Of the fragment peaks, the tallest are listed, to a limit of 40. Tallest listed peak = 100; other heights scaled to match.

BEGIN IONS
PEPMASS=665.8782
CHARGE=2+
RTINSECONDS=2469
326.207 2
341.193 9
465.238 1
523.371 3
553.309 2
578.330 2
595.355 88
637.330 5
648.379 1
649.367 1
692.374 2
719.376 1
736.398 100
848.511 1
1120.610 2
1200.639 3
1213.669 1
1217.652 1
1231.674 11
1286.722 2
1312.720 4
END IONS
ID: IPRLDPRYTTV [99%]
Modifications: none
Calculated monoisotopic mass: 1329.7405 Da
Matched intensity: 82%
Bond coverage: 5 of 10
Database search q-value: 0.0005
Precursor neutral mass: 1329.742 Da
Ions assigned: {"y4-H2O+": 465.238, "b5-NH3+": 578.330, "b5+": 595.355, "y6-NH3+": 719.376, "y6+": 736.398, "b7+": 848.511, "y9+": 1120.610, "y10-NH3+": 1200.639, "b10+": 1213.669, "y10+": 1217.652}

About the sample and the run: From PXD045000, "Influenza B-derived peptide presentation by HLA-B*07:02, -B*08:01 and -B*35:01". Sample source (organism): Homo sapiens. The sample: strain: C1R.B*07:02; material: B-lymphoblastoid cells; genotype: transfected with HLA-B*07:02; treatment: uninfected; extract: HLA class I peptides immunopurified with W6/32 antibody; fraction: pool 7. The experiment did not involve protease digestion of the sample. Mass spectrometer: Q Exactive.